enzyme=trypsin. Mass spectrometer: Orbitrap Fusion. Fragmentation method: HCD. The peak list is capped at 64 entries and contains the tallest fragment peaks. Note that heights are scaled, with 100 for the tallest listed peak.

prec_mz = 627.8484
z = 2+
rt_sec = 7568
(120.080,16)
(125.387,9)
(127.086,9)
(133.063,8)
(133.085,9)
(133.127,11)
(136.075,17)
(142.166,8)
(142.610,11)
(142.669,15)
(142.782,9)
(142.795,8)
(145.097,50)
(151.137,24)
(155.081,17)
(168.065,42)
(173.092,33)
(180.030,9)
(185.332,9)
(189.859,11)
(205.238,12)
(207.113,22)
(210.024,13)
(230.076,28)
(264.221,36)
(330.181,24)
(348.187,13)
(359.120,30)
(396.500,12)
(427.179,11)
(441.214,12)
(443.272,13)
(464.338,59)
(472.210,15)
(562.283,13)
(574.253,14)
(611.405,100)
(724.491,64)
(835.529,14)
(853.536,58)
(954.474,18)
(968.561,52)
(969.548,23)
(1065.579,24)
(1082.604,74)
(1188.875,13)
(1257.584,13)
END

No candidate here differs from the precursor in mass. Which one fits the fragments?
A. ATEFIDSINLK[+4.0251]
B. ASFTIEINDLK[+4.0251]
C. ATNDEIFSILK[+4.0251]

(C)

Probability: 0.99
Annotated peaks:
611.405 → y5
1082.604 → y9
724.491 → y6
464.338 → y4
853.536 → y7
968.561 → y8
145.097 → a2
264.221 → y2
173.092 → b2
359.120 → int(NDE)
230.076 → int(ND)
1065.579 → y9-17
151.137 → y1
155.081 → b2-18
120.080 → imm(F)
835.529 → y7-18
133.127 → y1-18